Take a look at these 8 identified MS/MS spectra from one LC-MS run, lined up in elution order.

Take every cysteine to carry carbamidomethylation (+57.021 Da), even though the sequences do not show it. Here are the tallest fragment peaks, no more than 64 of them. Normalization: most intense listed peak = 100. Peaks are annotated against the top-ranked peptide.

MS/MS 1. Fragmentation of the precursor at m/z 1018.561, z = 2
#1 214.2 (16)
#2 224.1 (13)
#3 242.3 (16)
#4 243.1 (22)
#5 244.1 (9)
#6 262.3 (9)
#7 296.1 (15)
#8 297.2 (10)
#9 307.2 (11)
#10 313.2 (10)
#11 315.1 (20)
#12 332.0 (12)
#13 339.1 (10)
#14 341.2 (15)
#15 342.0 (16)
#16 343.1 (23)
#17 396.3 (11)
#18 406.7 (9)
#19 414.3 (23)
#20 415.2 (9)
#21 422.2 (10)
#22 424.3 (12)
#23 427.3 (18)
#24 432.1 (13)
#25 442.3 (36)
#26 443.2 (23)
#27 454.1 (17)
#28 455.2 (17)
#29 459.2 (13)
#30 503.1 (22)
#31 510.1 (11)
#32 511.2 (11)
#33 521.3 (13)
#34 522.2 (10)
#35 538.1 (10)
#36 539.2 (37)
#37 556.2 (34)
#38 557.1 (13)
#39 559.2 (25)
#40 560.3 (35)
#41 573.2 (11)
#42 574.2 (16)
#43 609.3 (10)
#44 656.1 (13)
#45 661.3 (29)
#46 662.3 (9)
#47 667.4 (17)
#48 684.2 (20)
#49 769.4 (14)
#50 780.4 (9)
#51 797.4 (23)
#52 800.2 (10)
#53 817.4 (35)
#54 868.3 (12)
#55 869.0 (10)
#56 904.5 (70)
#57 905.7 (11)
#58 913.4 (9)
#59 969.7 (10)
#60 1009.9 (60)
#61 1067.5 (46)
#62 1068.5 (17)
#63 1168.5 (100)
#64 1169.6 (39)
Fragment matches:
- 432.1: y4
- 503.1: y5 +A
- 574.2: y6 +A
- 661.3: y7 +S
- 817.4: y9 +GV
- 904.5: y10 +S
- 1067.5: y11 +Y
- 1168.5: y12 +T
- 343.1: b3 +KLT
- 442.3: b4 +V
- 556.2: b5 +N
- 684.2: b6 +Q
- 797.4: b7 +L
- 868.3: b8 +A
- 224.1: b2-H2O
- 424.3: b4-H2O
- 539.2: b5-NH3
- 667.4: b6-NH3
- 780.4: b7-NH3
- 315.1: a3
- 414.3: a4
- 769.4: a7
- 1009.9: prec-H2O^2
- 557.1: b5 M+1
- 662.3: y7 M+1
- 1068.5: y11 M+1
- 1169.6: y12 M+1
Leading candidate: KLTVNQLATYSGVSAAGISR, 0.99
Modifications: none; Explained intensity: 60%; Organism: Bacillus subtilis

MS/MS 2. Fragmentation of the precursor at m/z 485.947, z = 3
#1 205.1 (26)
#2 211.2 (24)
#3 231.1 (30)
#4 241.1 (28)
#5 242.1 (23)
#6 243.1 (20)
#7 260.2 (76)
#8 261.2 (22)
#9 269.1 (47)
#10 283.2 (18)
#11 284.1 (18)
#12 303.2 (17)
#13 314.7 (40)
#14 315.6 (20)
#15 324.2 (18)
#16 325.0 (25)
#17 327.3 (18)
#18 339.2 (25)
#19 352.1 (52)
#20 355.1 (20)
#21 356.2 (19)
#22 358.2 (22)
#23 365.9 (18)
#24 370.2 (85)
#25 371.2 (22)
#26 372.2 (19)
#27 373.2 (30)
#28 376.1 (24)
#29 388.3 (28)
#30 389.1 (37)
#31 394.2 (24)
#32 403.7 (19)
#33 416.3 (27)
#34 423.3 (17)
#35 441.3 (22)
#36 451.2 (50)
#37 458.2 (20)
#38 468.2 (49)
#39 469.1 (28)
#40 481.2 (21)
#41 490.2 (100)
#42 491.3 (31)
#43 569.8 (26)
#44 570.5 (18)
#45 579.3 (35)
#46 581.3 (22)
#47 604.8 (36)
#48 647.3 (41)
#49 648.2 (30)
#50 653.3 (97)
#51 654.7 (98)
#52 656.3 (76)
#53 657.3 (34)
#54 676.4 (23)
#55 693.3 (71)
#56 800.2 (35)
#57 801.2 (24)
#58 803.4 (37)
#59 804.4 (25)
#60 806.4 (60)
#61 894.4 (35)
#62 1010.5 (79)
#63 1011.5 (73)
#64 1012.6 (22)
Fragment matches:
- 260.2: y2 +LK
- 389.1: y3 +E
- 490.2: y4 +T
- 653.3: y5 +Y
- 327.3: y5^2
- 800.2: y6 +F
- 1010.5: y8 +PL
- 569.8: y9^2 +K
- 654.7: y11^2 +GI
- 205.1: b2 +FG
- 656.3: b6
- 803.4: b7 +F
- 491.3: y4 M+1
- 657.3: b6 M+1
- 804.4: b7 M+1
Leading candidate: FGIKPLFYTELK, 0.99
Modifications: none; Explained intensity: 35%; Organism: Bacillus subtilis

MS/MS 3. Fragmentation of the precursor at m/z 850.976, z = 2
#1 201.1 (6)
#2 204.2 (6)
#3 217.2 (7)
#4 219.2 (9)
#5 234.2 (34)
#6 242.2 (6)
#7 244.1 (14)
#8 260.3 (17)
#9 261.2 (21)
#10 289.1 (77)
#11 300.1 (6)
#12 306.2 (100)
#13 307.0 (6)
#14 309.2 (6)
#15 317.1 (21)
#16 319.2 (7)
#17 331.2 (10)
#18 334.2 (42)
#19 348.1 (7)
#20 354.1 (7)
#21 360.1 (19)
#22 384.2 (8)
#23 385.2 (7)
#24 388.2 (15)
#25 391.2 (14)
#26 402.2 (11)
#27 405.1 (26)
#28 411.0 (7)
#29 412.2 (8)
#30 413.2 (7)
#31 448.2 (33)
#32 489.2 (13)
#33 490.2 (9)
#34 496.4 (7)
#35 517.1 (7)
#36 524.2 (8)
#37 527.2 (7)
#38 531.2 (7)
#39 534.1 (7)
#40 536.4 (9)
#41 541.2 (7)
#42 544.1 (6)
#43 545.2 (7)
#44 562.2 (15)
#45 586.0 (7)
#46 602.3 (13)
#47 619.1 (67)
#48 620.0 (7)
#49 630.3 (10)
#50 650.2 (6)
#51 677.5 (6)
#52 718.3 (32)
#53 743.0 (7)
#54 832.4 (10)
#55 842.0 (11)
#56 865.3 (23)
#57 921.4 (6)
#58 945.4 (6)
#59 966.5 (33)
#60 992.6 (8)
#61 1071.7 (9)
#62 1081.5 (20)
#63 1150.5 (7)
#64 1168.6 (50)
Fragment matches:
- 260.3: y2 +LK
- 331.2: y3 +A
- 402.2: y4 +A
- 531.2: y5 +E
- 630.3: y6 +V
- 832.4: y8 +SD
- 945.4: y9 +L
- 517.1: y10^2 +S
- 412.2: b4
- 541.2: b5 +E
- 1071.7: b10
- 536.4: b10^2
- 524.2: b5-NH3
- 842.0: prec-H2O^2
Leading candidate: KIGIEQSLSDVEAALK, 0.90
Modifications: none; Explained intensity: 13%; Organism: Bacillus subtilis

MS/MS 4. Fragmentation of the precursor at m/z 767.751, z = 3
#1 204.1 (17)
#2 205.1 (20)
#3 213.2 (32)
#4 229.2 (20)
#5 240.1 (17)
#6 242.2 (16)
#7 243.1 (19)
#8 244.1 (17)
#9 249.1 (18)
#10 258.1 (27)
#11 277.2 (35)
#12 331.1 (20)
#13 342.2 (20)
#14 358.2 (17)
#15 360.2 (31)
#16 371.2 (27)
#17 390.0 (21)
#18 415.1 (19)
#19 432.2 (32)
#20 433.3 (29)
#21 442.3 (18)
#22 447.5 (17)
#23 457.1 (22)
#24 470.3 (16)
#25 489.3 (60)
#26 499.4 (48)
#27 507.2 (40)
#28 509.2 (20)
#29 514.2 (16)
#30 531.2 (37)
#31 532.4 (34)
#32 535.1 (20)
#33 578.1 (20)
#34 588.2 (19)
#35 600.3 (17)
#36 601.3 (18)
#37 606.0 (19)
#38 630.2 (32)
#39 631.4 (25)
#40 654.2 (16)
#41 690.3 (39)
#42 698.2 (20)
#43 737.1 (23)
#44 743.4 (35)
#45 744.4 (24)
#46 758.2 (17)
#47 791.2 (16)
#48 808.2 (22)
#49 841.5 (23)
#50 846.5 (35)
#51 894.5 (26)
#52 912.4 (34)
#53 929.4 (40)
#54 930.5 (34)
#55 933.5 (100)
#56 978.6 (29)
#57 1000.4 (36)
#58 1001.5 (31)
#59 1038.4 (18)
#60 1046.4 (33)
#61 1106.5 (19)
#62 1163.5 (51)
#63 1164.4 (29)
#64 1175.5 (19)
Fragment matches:
- 600.3: y4
- 808.2: y6 +AH
- 978.6: y8 +GL
- 1106.5: y10 +GA
- 1163.5: y11 +G
- 698.2: b7
- 912.4: b9 +IT
- 791.2: y6-NH3
- 240.1: b2-NH3
- 894.5: b9-H2O
- 229.2: a2
- 470.3: a5
- 737.1: y5 or y14-H2O^2
- 1164.4: y11 M+1
Leading candidate: KQGALEAITIIGGAGLAHYFDR, 0.90
Modifications: none; Explained intensity: 20%; Organism: Bacillus subtilis

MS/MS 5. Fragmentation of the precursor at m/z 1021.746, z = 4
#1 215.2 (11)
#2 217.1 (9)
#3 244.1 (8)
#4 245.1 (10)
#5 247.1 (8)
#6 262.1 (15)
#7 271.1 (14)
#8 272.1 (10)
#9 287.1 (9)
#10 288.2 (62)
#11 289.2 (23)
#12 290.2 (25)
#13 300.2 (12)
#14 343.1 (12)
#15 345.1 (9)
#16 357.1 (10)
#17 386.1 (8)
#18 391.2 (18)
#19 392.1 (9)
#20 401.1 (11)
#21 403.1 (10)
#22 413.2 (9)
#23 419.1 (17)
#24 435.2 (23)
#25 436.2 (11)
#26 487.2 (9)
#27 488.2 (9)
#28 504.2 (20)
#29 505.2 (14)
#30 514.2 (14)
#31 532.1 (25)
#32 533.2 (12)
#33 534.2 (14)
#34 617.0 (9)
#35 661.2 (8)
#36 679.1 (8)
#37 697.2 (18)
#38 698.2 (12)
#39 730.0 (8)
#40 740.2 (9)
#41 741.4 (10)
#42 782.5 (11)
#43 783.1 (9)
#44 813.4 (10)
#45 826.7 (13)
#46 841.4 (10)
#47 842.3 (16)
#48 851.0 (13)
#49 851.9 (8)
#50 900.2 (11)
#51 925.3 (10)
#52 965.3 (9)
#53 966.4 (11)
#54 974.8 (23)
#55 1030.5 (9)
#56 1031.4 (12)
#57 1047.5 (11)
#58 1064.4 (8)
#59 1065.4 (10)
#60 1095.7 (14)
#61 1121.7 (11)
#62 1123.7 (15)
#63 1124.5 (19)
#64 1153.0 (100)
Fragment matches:
- 435.2: y3 +CKK
- 534.2: y4 +V
- 697.2: y5 +Y
- 925.3: y7 +LD
- 782.5: y13^2
- 851.0: y14^2 +H
- 1030.5: y17^2 +IFV
- 1123.7: y19^2 +GE
- 288.2: b3 +TAD
- 419.1: b4 +M
- 532.1: b5 +L
- 965.3: b9
- 1064.4: b10 +V
- 401.1: b4-H2O
- 661.2: b6-H2O
- 504.2: a5
Leading candidate: TADMLFDNGVLTCEITGGEIFVHPNANEILDYVCKK, 0.90
Modifications: only the fixed ones; Explained intensity: 29%; Organism: Bacillus subtilis

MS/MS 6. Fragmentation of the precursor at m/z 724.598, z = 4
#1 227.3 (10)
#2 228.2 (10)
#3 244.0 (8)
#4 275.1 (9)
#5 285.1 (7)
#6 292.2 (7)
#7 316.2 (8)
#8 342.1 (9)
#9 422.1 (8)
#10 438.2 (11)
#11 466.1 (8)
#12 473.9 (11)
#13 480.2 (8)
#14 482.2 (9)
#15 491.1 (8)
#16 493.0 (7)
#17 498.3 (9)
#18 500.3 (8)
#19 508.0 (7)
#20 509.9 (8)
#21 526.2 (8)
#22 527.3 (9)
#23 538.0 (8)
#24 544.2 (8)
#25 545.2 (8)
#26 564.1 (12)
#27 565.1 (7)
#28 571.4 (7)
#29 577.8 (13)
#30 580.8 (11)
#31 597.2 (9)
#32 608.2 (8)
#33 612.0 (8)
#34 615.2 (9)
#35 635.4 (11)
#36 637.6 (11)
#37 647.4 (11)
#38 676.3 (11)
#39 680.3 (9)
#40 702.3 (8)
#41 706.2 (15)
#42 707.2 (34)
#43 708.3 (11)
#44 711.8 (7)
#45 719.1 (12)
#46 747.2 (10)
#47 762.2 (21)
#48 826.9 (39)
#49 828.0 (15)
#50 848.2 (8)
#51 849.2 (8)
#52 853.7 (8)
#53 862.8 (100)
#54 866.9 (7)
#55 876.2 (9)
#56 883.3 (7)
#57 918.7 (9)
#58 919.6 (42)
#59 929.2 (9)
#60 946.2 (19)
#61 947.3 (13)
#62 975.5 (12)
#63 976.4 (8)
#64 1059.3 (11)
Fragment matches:
- 275.1: y3 +GAK
- 422.1: y4 +F
- 493.0: y5 +A
- 564.1: y6 +A
- 706.2: y8 +AA
- 647.4: y13^2
- 711.8: y14^2 +E
- 762.2: y15^2 +T
- 826.9: y16^2 +E
- 862.8: y17^2 +A
- 918.7: y18^2 +I
- 975.5: y19^2 +L
- 544.2: b5
- 615.2: b6 +A
- 946.2: b9 +MEA
- 1059.3: b10 +L
- 597.2: b6-H2O
- 929.2: b9-NH3
- 947.3: b9 M+1
Leading candidate: AQTNEAMEALIAETERACEAAAAAFGAK, 0.99
Modifications: only the fixed ones; Explained intensity: 41%; Organism: Bacillus subtilis

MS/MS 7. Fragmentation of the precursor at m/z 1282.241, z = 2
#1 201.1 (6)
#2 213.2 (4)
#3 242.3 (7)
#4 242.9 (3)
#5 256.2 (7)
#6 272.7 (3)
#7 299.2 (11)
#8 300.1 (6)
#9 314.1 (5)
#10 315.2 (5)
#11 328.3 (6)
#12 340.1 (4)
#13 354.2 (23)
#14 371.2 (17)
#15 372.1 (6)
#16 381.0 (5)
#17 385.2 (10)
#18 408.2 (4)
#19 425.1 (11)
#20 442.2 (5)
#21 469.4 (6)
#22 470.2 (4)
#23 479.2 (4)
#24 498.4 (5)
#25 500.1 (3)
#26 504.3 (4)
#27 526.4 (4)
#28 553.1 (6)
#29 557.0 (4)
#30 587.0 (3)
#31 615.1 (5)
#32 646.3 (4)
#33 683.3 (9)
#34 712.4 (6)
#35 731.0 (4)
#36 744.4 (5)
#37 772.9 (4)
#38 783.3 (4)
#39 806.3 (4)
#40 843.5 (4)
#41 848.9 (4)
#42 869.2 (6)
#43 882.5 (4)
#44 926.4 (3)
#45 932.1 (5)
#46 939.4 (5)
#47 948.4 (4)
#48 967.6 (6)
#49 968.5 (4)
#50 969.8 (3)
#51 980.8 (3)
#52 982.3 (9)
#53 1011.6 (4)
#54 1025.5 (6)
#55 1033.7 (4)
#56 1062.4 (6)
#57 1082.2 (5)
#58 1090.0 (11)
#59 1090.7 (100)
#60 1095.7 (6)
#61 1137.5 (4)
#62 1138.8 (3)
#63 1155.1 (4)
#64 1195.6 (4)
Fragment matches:
- 371.2: y3 +PVR
- 442.2: y4 +A
- 683.3: y6 +LQ
- 982.3: y9 +LSV
- 1095.7: y10 +L
- 1090.0: y20^2
- 385.2: b4
- 498.4: b5 +L
- 967.6: b9
- 1137.5: b11 +GL
- 354.2: y3-NH3
- 425.1: y4-NH3
- 939.4: a9
- 372.1: y3 M+1
- 968.5: b9 M+1
Leading candidate: ALAELPSREGLLSMLLSVLQAPVR, 0.99
Modifications: none; Explained intensity: 29%; Organism: Bacillus subtilis

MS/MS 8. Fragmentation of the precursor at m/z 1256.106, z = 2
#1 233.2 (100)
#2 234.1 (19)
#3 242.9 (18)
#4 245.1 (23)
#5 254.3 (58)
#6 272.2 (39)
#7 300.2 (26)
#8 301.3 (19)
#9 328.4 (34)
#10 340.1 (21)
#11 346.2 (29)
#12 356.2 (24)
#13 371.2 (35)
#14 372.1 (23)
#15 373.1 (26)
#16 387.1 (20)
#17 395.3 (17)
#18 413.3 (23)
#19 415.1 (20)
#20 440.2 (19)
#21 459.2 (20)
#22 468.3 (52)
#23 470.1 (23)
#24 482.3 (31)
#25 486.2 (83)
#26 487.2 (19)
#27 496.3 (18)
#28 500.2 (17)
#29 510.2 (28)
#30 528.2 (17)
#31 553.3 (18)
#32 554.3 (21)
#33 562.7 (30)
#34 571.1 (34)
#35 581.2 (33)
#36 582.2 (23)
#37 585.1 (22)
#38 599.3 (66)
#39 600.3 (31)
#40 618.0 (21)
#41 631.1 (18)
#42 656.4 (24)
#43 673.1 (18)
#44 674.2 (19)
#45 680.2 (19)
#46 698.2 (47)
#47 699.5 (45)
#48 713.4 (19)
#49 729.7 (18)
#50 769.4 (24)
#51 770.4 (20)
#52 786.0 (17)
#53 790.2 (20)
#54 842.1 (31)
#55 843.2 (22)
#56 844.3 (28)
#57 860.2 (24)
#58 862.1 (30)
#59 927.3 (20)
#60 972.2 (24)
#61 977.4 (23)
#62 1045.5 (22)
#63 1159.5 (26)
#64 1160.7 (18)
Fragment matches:
- 233.2: y2 +TI
- 977.4: y8
- 272.2: b3 +ASL
- 371.2: b4 +V
- 486.2: b5 +D
- 599.3: b6 +I
- 581.2: b6-H2O
- 1045.5: b10-H2O
- 487.2: b5 M+1
- 600.3: b6 M+1
Leading candidate: ASLVDIVYDSIWGDEENQLMTI, 0.90
Modifications: none; Explained intensity: 25%; Organism: Bacillus subtilis

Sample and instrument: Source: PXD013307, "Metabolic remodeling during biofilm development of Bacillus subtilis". Sample from Bacillus subtilis subsp. subtilis NCIB 3610 = ATCC 6051 = DSM 10. Sample details: strain: NCIB 3610; material: pellicle biofilm cells; time: 32 h. For digestion, trypsin was used. Fragmentation method: HCD. Fragment m/z values are accurate only to about 0.5.